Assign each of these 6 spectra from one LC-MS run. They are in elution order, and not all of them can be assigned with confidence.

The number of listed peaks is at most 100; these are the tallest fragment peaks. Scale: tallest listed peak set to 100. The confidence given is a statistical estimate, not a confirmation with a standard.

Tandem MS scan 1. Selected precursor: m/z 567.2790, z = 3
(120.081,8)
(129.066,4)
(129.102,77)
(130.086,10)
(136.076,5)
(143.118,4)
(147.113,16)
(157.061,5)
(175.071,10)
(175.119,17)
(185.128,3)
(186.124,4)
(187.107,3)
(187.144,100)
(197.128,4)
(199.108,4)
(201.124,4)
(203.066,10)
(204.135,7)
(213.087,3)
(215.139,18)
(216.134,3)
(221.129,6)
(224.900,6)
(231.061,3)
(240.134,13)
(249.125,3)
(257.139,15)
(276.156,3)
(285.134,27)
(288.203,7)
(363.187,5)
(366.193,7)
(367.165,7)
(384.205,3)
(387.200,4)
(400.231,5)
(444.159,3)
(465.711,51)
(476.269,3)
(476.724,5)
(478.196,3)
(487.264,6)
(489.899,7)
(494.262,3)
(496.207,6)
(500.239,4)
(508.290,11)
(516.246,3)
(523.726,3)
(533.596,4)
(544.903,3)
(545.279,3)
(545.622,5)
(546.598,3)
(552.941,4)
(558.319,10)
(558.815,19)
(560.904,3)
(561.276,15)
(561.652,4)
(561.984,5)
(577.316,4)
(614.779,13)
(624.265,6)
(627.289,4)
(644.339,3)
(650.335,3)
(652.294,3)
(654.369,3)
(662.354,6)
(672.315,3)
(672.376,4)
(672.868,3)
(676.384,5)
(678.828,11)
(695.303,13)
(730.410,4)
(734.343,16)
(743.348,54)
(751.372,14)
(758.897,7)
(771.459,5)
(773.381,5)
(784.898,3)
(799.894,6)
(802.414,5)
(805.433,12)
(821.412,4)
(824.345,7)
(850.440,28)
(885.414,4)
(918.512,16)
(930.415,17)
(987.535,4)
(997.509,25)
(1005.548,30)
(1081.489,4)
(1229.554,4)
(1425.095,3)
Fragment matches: a2 = 187.144, y1-18 = 129.102, y12(2+) = 743.348, b2 = 215.139, y1 = 147.113, y12-18(2+) = 734.343, prec-18(3+) = 561.276, y6 = 695.303, y10(2+) = 614.779, y11(2+) = 678.828, y1-17 = 130.086, immonium F = 120.081, y2 = 204.135, y3 = 367.165, y7 = 824.345, y13(2+) = 799.894, y5 = 624.265, y4 = 496.207, y8(2+) = 476.724, y2-18 = 186.124, y13(3+) = 533.596, b2-18 = 197.128, y9 = 1081.489, y2-17 = 187.107, y4-18 = 478.196, b8-18(2+) = 494.262
Candidates, best first:
* TIEKFEKEAQEM(+31.99)GK (90%)
Bonds covered: 13 of 13

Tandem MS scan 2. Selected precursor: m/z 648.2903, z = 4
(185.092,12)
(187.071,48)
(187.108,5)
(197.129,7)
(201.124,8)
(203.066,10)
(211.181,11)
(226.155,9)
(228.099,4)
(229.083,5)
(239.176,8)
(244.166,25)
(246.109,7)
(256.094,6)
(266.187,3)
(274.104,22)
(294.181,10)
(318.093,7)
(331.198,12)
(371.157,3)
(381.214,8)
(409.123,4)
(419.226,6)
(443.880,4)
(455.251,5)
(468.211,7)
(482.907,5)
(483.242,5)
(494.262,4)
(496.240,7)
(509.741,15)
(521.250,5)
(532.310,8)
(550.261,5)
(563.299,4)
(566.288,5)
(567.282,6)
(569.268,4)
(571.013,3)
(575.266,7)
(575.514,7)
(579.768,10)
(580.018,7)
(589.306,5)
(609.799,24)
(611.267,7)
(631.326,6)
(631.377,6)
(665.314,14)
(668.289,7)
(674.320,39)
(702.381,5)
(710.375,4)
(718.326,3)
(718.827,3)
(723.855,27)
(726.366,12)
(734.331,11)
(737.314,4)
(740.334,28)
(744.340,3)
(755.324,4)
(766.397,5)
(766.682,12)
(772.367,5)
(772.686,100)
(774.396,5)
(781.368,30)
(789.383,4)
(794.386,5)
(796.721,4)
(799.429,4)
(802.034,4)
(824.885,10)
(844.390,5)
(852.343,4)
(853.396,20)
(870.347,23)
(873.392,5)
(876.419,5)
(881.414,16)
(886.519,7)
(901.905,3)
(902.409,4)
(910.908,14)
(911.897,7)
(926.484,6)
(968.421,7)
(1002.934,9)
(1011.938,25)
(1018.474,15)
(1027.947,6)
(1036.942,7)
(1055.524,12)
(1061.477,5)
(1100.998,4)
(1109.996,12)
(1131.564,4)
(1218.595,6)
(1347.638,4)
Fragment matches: y21(3+) = 772.686, b2 = 187.071, y11(2+) = 674.320, y13(2+) = 781.368, y20(3+) = 740.334, y12(2+) = 723.855, y2 = 244.166, y18(2+) = 1011.938, y10(2+) = 609.799, b3 = 274.104, y15(2+) = 853.396, y7 = 881.414, y8(2+) = 509.741, y8 = 1018.474, y11-18(2+) = 665.314, y16(2+) = 910.908, SP internal = 185.092, y3 = 331.198, y20(2+) = 1109.996, PPV internal = 294.181, y14(2+) = 824.885, y21(4+) = 579.768, SD internal = 203.066, y2-18 = 226.155, y18-18(2+) = 1002.934, SL internal = 201.124, SPPV internal = 381.214, PV internal = 197.129, SDD internal = 318.093, PPVSD internal = 496.240, a3 = 246.109, y17(2+) = 968.421, PPVSDD internal = 611.267, y21(4+) isotope = 580.018, b5 = 468.211, b3-18 = 256.094, y10 = 1218.595, b6 = 567.282, y5 = 631.326, VS internal = 187.108, y12(3+) isotope = 483.242, y6 = 794.386, y9(2+) = 566.288, y14(3+) = 550.261, y19(2+) = 1061.477, y13(3+) = 521.250, y12(3+) = 482.907, y13-18(2+) = 772.367, y15-18(2+) = 844.390, y4 = 494.262, y16-18(2+) isotope = 902.409, y11 = 1347.638, y9 = 1131.564, y20-18(2+) = 1100.998, y15(3+) = 569.268, b4 = 371.157, y16-18(2+) = 901.905
Candidates, best first:
* DASPPVSDDGSDVESLHSYHYSPK as its M+1 isotope (99%)
Bonds covered: 21 of 23
Source protein: PH and SEC7 domain-containing protein (Efa6, E1JIT7)
Residues: 1113-1136

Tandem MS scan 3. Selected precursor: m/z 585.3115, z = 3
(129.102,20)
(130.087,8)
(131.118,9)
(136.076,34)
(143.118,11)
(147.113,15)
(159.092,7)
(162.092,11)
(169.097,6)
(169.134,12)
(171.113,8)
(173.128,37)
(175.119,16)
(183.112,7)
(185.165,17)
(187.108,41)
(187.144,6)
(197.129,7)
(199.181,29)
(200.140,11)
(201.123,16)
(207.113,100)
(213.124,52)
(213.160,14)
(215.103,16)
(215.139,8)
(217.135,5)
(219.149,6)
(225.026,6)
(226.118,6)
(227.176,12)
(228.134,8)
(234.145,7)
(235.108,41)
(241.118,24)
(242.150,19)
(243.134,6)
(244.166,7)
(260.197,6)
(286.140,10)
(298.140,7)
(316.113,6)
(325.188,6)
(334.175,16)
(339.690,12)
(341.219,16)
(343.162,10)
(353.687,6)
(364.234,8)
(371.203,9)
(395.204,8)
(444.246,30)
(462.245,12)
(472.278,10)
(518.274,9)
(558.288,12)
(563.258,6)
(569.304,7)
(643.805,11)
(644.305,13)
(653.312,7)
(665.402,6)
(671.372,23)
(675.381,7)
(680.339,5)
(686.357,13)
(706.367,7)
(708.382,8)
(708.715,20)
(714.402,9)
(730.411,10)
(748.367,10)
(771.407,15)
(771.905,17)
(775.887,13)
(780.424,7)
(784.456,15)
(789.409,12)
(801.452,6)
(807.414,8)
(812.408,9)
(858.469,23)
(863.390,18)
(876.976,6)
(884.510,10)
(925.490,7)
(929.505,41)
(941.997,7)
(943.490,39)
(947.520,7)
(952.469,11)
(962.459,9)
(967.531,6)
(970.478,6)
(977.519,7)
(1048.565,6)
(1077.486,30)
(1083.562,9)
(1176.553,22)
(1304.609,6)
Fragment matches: y8-18 = 929.505, immonium Y = 136.076, y4 = 444.246, y6 = 671.372, y1-18 = 129.102, ILN internal = 341.219, y7 = 784.456, y1 = 147.113, y5 = 558.288, b4 = 462.245, b7-18 = 789.409, a2 = 169.134, b8-18 = 952.469, b9 = 1083.562, b7-18(2+) = 395.204, y1-17 = 130.087, b7 = 807.414, y8 = 947.520, b2 = 197.129, b6 = 706.367, PAE internal = 298.140, b8 = 970.478, b6(2+) = 353.687, y9 = 1048.565, b3 = 325.188
Candidates, best first:
* (+26.02)-VAQHPFTYILNPAEK (75%)

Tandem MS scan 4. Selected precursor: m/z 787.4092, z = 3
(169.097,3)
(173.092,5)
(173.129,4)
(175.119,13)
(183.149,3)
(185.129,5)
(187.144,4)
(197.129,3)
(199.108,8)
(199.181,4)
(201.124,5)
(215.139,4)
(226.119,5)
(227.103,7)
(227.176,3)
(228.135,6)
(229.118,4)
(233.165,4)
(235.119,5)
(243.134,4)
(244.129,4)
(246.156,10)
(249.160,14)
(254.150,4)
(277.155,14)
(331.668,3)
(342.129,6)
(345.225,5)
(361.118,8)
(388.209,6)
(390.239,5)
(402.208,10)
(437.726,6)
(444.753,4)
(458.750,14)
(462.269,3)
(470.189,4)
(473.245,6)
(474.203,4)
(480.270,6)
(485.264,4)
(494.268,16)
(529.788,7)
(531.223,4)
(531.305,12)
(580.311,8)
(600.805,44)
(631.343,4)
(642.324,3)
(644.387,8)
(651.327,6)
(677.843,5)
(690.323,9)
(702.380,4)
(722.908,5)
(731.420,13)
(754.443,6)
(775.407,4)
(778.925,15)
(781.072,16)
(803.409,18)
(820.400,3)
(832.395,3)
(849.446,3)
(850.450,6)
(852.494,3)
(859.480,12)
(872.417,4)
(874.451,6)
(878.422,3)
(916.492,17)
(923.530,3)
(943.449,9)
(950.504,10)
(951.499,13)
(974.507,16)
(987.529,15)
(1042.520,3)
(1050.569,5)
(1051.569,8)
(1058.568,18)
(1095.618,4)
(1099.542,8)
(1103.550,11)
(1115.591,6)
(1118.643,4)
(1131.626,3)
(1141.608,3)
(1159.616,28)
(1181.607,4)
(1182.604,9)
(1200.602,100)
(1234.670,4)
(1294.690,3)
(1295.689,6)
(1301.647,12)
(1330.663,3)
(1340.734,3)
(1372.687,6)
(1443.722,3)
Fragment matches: y10 = 1200.602, y10(2+) = 600.805, b11 = 1159.616, b7 = 803.409, b10 = 1058.568, b8 = 916.492, y8 = 974.507, prec-18(3+) = 781.072, b9(2+) = 494.268, b9 = 987.529, b8(2+) = 458.750, y1 = 175.119, y6 = 731.420, y11 = 1301.647, y4 = 531.305, y7 = 859.480, y9 = 1103.550, b7(2+) = 402.208, y2 = 246.156, b6 = 690.323, b11(2+) = 580.311, y5 = 644.387, TP internal = 199.108, PE internal = 227.103, b10(2+) = 529.788, y11(2+) = 651.327, y12 = 1372.687, PED internal = 342.129, AT internal = 173.092, SL internal = 201.124, AAT-18 internal = 226.119, y3 = 345.225, LA internal = 185.129, y12-18(2+) = 677.843, AAT internal = 244.129, PEDQ internal = 470.189, LL-28 internal = 199.181, b11-64 = 1095.618, b9-18(2+) = 485.264, SL-28 internal = 173.129, b9-64 = 923.530, b11-18 = 1141.608, y13 = 1443.722, y11-18(2+) = 642.324, LL internal = 227.176, b8-64 = 852.494, a11 = 1131.626
Candidates, best first:
* SARDM(+15.99)LLLAATPEDQSLWVAR as its M+1 isotope (99%)
Bonds covered: 15 of 20
Source protein: Rho-associated protein kinase (Rok, Q9U779)
Residues: 1315-1335

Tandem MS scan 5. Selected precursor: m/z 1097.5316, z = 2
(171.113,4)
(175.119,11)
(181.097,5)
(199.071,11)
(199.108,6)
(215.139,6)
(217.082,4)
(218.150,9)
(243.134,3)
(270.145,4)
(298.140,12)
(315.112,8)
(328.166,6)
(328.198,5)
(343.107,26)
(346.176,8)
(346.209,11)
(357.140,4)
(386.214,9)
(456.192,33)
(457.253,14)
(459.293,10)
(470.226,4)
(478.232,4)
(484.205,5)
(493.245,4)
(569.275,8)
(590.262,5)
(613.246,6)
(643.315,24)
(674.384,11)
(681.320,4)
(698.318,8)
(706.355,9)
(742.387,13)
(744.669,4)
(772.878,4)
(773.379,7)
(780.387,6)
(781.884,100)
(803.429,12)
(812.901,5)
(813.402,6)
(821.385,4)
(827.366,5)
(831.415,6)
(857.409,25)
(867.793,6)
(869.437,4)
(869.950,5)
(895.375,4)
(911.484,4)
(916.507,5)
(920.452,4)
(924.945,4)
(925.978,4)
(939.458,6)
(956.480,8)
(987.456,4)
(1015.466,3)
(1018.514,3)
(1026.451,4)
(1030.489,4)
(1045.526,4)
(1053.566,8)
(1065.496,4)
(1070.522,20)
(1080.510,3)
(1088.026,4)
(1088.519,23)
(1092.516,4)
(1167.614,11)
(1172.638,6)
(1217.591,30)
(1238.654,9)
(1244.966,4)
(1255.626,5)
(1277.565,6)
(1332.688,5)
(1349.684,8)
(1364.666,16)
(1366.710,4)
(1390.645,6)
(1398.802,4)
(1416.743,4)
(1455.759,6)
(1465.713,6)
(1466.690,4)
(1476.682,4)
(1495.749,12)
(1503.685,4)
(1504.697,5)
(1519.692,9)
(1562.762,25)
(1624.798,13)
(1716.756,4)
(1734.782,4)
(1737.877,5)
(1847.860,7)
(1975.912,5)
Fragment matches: b3 = 456.192, b2 = 343.107, prec-17(2+) = 1088.519, y14 = 1624.798, y7 = 803.429, y13 = 1495.749, y6 = 674.384, y10 = 1167.614, y3 = 346.209, y4 = 459.293, b12 = 1519.692, y11 = 1238.654, y2 = 218.150, b4 = 569.275, y9 = 1053.566, a2 = 315.112, b5 = 698.318, y12-17 = 1349.684, b15 = 1847.860, b11 = 1390.645, b10 = 1277.565, y14(2+) isotope = 813.402, b16 = 1975.912, b6 = 827.366, y14(2+) = 812.901, y8 = 916.507, y15 = 1737.877, y3-18 = 328.198, b8 = 1026.451, y12 = 1366.710, y16(2+) = 925.978, prec-18(2+) = 1088.026, b14 = 1734.782, y15(2+) = 869.437, b14-18 = 1716.756, b17-17(2+) = 1015.466
Candidates, best first:
* NC(+125.05)LLEEQANHLESQLQAK as its M+1 isotope (99%)
Bonds covered: 14 of 17
Source protein: SD05887p (Golgin245, Q8T8Q5)
Residues: 888-905

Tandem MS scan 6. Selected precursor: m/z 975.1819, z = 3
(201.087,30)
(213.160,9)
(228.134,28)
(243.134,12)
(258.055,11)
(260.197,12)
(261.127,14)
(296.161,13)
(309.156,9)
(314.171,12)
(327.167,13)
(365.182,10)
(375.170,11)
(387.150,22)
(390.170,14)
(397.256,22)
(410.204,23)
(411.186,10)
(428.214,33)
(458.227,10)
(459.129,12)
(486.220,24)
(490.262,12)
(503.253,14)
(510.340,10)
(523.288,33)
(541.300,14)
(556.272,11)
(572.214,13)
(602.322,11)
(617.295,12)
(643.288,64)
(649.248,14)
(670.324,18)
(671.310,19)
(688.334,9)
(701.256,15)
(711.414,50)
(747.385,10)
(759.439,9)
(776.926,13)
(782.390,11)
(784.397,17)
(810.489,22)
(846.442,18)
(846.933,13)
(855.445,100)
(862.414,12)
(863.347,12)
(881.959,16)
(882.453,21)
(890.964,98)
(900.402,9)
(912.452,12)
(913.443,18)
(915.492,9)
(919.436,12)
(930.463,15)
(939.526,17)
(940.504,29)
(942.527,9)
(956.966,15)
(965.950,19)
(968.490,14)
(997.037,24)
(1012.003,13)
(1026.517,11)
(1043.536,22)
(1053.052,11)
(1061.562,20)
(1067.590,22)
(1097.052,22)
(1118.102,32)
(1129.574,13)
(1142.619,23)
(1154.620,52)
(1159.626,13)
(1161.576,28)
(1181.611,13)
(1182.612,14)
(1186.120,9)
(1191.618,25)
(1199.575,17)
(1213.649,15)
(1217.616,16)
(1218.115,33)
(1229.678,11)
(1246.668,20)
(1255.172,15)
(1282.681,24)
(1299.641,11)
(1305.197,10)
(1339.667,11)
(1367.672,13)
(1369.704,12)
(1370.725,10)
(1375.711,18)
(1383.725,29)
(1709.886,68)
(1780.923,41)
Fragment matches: y15(2+) = 855.445, y16(2+) = 890.964, y15 = 1709.886, y10 = 1154.620, y6 = 711.414, y16 = 1780.923, b4 = 428.214, b5-18 = 523.288, y20(2+) = 1118.102, b2 = 201.087, y12 = 1383.725, y17(2+) = 940.504, LN internal = 228.134, y21(2+) = 1191.618, y18(2+) = 997.037, y11 = 1282.681, b4-18 = 410.204, b10 = 1142.619, y9 = 1067.590, y3 = 397.256, y7 = 810.489, b9 = 1043.536, y16-17(2+) = 882.453, y19(2+) = 1061.562, b6-17 = 671.310, y15-18(2+) = 846.442, b6-18 = 670.324, b8-17 = 913.443, y8 = 939.526, b7-17 = 784.397, y16-18(2+) = 881.959, b8 = 930.463, b11 = 1213.649, y21-18(2+) = 1182.612, b5 = 541.300, LM(+15.99) internal = 261.127, M(+15.99)LE internal = 390.170, LM(+15.99)LE internal = 503.253, y15-17(2+) = 846.933, PTQ internal = 327.167, y21-64(2+) = 1159.626, b3-18 = 296.161, y2 = 260.197, b3 = 314.171, b8-18 = 912.452, LE internal = 243.134, PTQTQ internal = 556.272, b9-17 = 1026.517, y19-17(2+) = 1053.052, NLM(+15.99) internal = 375.170, y13-18(2+) = 747.385, y4 = 510.340, b4-17 = 411.186, y23(2+) = 1305.197, b6 = 688.334, LV internal = 213.160, PTQ-18 internal = 309.156
Candidates, best first:
* EALNLM(+15.99)LELVAPTQTQSQEVSNIHIK as its M+1 isotope (99%)
Bonds covered: 20 of 25
Source protein: Ectopic P granules protein 5 homolog (Epg5, Q9VE34)
Residues: 2139-2164

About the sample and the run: The sample was taken from Drosophila melanogaster. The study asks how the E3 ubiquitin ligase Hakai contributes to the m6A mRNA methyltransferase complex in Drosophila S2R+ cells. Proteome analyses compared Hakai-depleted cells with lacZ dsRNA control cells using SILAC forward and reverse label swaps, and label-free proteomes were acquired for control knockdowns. Sample details: strain: S2R+; material: cells; genotype: control knockdown (lacZ dsRNA). Protease: trypsin. Fragment spectra were generated by HCD and measured on Q Exactive Plus.